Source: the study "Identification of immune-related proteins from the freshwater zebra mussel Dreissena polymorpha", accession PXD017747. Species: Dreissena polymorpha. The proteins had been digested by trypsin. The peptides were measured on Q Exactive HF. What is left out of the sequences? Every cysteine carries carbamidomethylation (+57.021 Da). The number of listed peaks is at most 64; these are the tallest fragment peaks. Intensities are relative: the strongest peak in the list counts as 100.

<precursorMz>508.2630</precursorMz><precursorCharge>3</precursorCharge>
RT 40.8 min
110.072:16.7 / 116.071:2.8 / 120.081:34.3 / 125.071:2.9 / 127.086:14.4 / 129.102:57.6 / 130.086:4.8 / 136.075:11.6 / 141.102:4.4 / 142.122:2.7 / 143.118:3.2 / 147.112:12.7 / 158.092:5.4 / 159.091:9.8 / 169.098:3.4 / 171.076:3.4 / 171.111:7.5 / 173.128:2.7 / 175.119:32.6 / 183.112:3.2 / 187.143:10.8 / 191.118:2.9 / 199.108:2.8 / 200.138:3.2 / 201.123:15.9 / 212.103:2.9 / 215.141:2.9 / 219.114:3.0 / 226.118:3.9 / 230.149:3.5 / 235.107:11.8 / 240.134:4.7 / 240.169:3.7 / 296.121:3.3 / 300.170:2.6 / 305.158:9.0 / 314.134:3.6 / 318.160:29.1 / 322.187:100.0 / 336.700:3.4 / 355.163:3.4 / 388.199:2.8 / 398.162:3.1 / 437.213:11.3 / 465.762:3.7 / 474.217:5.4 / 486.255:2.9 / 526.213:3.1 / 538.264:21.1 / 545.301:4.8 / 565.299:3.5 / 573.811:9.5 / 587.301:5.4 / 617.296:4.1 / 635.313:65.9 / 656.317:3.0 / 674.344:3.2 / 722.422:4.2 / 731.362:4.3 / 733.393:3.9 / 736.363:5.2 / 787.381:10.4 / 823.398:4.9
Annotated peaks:
- 175.12: y1 +R
- 322.19: y2 +F
- 437.21: y3 +D
- 219.11: y3++
- 538.26: y4 +T
- 635.31: y5 +P
- 318.16: y5++
- 736.36: y6 +T
- 823.40: y7 +S
- 215.14: b2 +IT
- 587.30: b5 +KED
- 158.09: y1-NH3
- 305.16: y2-NH3
- 617.30: y5-H2O
- 187.14: a2
- 171.11: internal TP-CO
- 173.13: internal IS-CO
- 183.11: internal IS-H2O
- 199.11: internal TP
- 201.12: internal IS
- 230.15: internal TK
- 296.12: internal PTD-H2O
- 314.13: internal PTD
- 474.22: internal TKED
- 486.26: internal KEDI
- 120.08: imm. F
Best candidate: ITKEDISTPTDFR (prob. 99%)
Modified residues: none
Theoretical neutral mass: 1521.7675 Da
Intensity explained: 61%
Backbone bonds with an ion: 9 of 12
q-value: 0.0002
Observed mass: 1521.767 Da